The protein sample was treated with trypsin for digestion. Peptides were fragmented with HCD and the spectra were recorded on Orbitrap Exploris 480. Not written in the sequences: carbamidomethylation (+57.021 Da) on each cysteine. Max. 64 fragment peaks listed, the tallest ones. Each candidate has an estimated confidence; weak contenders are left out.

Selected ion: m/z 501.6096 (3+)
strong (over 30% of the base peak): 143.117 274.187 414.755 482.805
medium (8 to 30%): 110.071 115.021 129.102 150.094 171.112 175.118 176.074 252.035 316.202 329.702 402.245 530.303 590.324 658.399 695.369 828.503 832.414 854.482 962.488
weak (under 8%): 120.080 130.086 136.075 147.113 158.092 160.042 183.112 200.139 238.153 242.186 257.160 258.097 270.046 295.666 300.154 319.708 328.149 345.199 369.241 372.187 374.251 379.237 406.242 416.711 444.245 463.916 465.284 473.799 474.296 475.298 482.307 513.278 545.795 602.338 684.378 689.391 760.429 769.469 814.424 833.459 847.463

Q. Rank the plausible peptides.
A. IGELKDSAVDTAKR
How sure: secure, 99%
Alternative assignments: none in contention

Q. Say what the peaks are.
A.
175.118,y(1)
374.251,y(3)
475.298,y(4)
238.153,y(4)++
590.324,y(5)
295.666,y(5)++
689.391,y(6)
345.199,y(6)++
760.429,y(7)
847.463,y(8)
962.488,y(9)
545.795,y(10)++
602.338,y(11)++
695.369,y(13)++
463.916,y(13)+++
171.112,b(2)
300.154,b(3)
814.424,b(8)
158.092,y(1)-NH3
143.117,a(2)
444.245,int. LKDS